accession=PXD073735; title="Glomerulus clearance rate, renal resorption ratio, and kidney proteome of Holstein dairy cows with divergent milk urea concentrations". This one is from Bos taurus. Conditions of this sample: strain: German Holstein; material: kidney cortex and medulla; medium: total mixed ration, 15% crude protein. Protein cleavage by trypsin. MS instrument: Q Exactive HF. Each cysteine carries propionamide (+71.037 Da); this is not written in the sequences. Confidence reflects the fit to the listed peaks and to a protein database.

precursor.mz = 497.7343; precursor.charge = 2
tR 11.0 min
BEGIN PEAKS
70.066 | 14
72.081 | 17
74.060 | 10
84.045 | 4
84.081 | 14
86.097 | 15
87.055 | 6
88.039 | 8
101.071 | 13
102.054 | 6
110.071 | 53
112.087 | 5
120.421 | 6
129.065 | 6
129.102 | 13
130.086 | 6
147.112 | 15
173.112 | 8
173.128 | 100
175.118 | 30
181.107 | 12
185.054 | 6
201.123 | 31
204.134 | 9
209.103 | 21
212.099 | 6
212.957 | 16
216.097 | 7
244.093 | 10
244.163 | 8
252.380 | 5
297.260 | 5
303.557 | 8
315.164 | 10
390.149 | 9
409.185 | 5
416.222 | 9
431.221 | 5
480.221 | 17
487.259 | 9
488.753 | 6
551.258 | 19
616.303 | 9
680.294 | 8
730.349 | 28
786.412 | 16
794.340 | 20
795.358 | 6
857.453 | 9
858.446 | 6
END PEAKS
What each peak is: 72.081: immonium V; 74.060: a1; 84.045: immonium E-H2O; 87.055: immonium N; 102.054: immonium E; 112.087: immonium R-NH3; 173.128: a2; 175.118: y1; 201.123: b2; 315.164: b3; 409.185: y3; 416.222: y4-CH4SO; 480.221: y4; 487.259: y5-CH4SO; 551.258: y5; 616.303: y6-CH4SO; 680.294: y6; 730.349: y7-CH4SO; 794.340: y7
Candidate peptides:
#1 TVNEAASM[Oxidation]R - 0.99
Mods: oxidation on M8
Theoretical neutral mass: 993.4549 Da
Precursor mass error: -0.9 ppm
Matched intensity: 50%
Bond coverage: 6 of 8
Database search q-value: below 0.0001
Order not fixed by the main ion series: T1-V2, S7-M8